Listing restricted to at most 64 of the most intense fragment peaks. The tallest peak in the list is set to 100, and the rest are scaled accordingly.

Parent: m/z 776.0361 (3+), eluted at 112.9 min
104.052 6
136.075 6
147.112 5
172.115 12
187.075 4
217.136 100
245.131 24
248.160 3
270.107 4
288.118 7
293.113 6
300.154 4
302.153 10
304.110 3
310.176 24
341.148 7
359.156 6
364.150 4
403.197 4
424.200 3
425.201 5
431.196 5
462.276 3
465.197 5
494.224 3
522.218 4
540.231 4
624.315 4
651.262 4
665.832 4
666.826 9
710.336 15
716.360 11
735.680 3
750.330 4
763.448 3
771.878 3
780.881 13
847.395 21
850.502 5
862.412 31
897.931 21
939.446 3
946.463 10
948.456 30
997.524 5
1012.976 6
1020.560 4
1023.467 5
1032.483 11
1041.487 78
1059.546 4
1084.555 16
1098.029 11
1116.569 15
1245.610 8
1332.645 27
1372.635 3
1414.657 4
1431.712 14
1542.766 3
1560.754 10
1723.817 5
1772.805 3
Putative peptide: MIGETAYEVSEGLVHGLDDYK (near certain, 99%)
Modifications: none | Calculated monoisotopic mass: 2325.0835 Da | Error: +1.3 ppm | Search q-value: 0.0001 | Neutral mass: 2325.086 Da | Stretches of unproven order: G16-L17
Peak annotations:
147.112	y1
310.176	y2
425.201	y3
540.231	y4
710.336	y6
847.395	y7
424.200	y7^2
946.463	y8
1059.546	y9
1116.569	y10
1245.610	y11
1332.645	y12
666.826	y12^2
1431.712	y13
716.360	y13^2
1560.754	y14
780.881	y14^2
1723.817	y15
862.412	y15^2
897.931	y16^2
948.456	y17^2
1012.976	y18^2
1041.487	y19^2
1098.029	y20^2
245.131	b2
302.153	b3
431.196	b4
522.218	y4-H2O
771.878	y14-H2O^2
939.446	y17-H2O^2
1032.483	y19-H2O^2
217.136	a2
270.107	int. GET-H2O
288.118	int. GET
293.113	int. YE
300.154	int. IGE
359.156	int. GETA
364.150	int. AYE
465.197	int. ETAY
104.052	immonium M
136.075	immonium Y

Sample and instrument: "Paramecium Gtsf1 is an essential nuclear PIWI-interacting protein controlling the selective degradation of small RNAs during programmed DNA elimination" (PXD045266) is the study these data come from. Sample species: Paramecium triaurelia. The study asks how germline-specific scnRNAs are selected during programmed DNA elimination in Paramecium and identifies Gtsf1 as a Ptiwi09 partner. For the proteomics, 3xFLAG-Ptiwi09-expressing cells and non-transformed control cells near the onset of autogamy were used for anti-FLAG immunoprecipitation. Co-purified proteins were compared by label-free MS: four Ptiwi09 IP replicates against two control IP replicates. Recorded for this sample: strain: 51; material: whole cells; time: about 1.5 h before onset of autogamy; extract: anti-FLAG immunoprecipitation. The sample was digested using trypsin. Spectra from LTQ Orbitrap Elite.